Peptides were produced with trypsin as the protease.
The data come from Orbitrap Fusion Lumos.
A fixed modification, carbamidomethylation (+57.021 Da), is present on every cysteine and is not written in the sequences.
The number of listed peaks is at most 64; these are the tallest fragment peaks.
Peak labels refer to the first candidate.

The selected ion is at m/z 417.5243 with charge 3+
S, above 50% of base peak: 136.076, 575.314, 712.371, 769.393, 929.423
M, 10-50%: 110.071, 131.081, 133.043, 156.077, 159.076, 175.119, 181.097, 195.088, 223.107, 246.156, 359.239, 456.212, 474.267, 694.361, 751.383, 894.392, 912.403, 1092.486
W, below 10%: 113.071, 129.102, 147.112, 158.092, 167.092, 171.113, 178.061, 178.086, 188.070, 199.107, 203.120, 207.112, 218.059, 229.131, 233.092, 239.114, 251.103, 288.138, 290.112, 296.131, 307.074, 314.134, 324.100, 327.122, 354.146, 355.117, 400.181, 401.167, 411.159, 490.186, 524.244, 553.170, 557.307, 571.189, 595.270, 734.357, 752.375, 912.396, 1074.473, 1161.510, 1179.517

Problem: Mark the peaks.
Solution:
- 929.42: y8
- 769.39: y7
- 136.08: Y immonium
- 575.31: y5
- 712.37: y6
- 223.11: internal-SY-CO
- 359.24: y3
- 694.36: y6-H2O
- 131.08: a2
- 110.07: H immonium
- 175.12: y1
- 912.40: y8-NH3
- 474.27: y4
- 751.38: y7-H2O
- 133.04: C(cam) immonium
- 456.21: y8-H2O++
- 159.08: b2
- 1092.49: y9
- 195.09: internal-GH
- 246.16: y2
- 1179.52: y10
- 1074.47: y9-H2O
- 355.12: internal-CGH
- 167.09: internal-GH-CO
- 233.09: internal-SY-H2O
- 251.10: internal-SY
- 1161.51: y10-H2O
- 229.13: y2-NH3
- 158.09: y1-NH3
- 324.10: internal-YC
- 557.31: y5-H2O
- 218.06: internal-CG
- 411.16: internal-GHTD
- 239.11: internal-HT

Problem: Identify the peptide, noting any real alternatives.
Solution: ASYCGHTDIAR (0.99)

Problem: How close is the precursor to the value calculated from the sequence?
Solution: The expected m/z is 417.5243, making the error +0.1 ppm.

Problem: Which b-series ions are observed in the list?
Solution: b2.